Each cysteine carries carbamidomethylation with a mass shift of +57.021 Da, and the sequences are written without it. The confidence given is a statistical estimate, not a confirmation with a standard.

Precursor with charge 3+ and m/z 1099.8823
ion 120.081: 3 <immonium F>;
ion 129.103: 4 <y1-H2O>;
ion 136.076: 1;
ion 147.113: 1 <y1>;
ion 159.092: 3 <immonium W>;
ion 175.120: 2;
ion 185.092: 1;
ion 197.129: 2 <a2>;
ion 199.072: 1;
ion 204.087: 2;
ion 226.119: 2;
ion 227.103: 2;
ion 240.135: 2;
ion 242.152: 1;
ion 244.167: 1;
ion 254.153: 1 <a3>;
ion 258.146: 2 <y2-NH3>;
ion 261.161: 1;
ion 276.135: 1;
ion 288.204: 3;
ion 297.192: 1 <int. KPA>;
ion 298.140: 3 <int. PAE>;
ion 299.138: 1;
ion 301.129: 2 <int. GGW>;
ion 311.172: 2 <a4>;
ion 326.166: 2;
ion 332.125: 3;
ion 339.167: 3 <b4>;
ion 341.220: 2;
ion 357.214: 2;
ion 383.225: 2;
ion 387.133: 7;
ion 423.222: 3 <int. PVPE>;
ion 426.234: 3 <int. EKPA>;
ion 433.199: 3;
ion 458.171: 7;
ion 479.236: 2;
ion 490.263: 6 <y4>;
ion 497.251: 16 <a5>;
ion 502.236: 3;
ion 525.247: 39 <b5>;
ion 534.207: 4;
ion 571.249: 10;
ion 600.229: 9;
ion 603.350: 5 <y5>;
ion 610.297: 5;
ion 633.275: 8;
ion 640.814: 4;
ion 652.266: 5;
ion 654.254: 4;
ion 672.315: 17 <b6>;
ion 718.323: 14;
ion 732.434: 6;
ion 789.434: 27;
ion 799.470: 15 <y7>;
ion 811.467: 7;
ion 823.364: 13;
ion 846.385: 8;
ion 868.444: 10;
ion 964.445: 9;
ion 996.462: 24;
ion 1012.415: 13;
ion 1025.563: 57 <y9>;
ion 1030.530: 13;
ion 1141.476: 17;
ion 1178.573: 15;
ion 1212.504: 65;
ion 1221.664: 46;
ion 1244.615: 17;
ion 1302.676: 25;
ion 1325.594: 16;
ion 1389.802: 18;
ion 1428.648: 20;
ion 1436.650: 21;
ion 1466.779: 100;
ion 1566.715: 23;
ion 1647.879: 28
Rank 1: [Gln->pyro-Glu]-QLGGWFFNCTAEEKPAEKPVPEPVISQQK (0.90)
Monoisotopic mass: 3296.6176 Da; Mass error: +2.3 ppm; Explained intensity: 22%; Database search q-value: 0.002; Source protein: Lysophospholipase, putative (BN1205_033790, B9QG70); Taxon: Toxoplasma gondii; Neutral mass: 3296.625 Da

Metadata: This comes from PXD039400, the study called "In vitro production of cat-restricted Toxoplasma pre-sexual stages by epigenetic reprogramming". Species in the dataset: Homo sapiens and Toxoplasma gondii RH. Recorded for this sample: strain: RH AP2XII-1 mAID / AP2XI-2 mAID; material: infected human foreskin fibroblast cells; genotype: AP2XII-1 and AP2XI-2 conditional double knockdown (auxin-inducible degron); treatment: indole-3-acetic acid (AP2 depletion); time: 48 h; medium: DMEM with 10% fetal bovine serum. Digestion of the proteins employed trypsin. Run on Q Exactive HF.